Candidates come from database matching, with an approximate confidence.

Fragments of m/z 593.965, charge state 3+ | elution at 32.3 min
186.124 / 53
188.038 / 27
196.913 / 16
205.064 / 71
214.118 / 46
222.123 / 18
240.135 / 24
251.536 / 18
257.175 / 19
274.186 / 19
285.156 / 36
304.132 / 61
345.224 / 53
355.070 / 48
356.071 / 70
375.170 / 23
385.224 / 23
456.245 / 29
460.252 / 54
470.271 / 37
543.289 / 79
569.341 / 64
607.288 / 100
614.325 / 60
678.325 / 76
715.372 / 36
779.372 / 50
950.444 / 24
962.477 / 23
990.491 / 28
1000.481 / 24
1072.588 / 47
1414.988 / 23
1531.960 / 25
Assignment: GKNVAVFGGGNTAM[Oxidation]DAVR
Certainty: 99%
Other possibilities: nothing close
Molecular formula: C74H122N24O25S; Calculated monoisotopic mass: 1778.8734 Da; Matched intensity: 55%; Backbone bonds with an ion: 10 of 17; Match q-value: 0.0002; Protein match: Glutamate synthase, small subunit (gltD-1, Q8KF59); Neutral mass: 1778.873 Da; Order not shown by the fragments: G1-K2, N3-A5, F7-G9, G10-N11, V17-R18
Annotation: y2 274.186, y3 345.224, y4 460.252, y5 607.288, y6 678.325, y7 779.372, y9 950.444, b2 186.124, b5 470.271, b6 569.341, y5-CH4SO 543.289, y6-CH4SO 614.325, y7-CH4SO 715.372, y11-CH4SO 1000.481, NVA internal 285.156

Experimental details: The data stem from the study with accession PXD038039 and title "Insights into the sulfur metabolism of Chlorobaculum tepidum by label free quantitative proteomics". The sample was obtained from Chlorobaculum tepidum TLS. Recorded for this sample: material: extracellular sulfur globules; time: 20 hours post incubation. Digestion enzyme: trypsin. Fragmentation used: HCD.